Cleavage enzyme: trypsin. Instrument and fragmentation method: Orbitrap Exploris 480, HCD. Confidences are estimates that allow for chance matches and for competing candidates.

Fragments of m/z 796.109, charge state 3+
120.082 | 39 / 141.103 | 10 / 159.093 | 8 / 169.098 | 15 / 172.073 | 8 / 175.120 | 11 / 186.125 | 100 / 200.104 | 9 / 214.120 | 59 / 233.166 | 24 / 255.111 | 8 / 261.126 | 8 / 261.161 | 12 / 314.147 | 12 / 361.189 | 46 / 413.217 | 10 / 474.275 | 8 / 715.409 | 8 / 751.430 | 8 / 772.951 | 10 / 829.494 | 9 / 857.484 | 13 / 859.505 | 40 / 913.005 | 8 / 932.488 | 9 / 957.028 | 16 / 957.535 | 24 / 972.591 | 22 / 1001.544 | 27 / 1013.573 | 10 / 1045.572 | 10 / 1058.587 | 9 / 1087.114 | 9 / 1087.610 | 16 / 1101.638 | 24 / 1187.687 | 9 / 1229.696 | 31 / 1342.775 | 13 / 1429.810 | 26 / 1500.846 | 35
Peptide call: NVFIAQNVASLQELGGSEKLLR
Conf.: very strong
Chemical formula: C105H176N30O33
Bonds covered: 12 of 21
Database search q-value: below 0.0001
Neutral mass: 2385.305 Da
Order taken from the database: N1-V2, A5-Q6, N7-V8, G15-L21
Peak assignments:
  175.120 y1
  859.505 y8
  972.591 y9
  1101.638 y10
  1229.696 y11
  1342.775 y12
  1429.810 y13
  715.409 y13 2+
  1500.846 y14
  857.484 y16 2+
  957.028 y18 2+
  1013.573 y19 2+
  1087.114 y20 2+
  214.120 b2
  361.189 b3
  474.275 b4
  913.005 y17-NH3 2+
  186.125 a2
  200.104 AQ internal
  233.166 FI-CO internal
  261.161 FI internal
  314.147 AQN internal
  413.217 AQNV internal
  120.082 imm. F
  957.535 y18 2+ iso1
  1087.610 y20 2+ iso1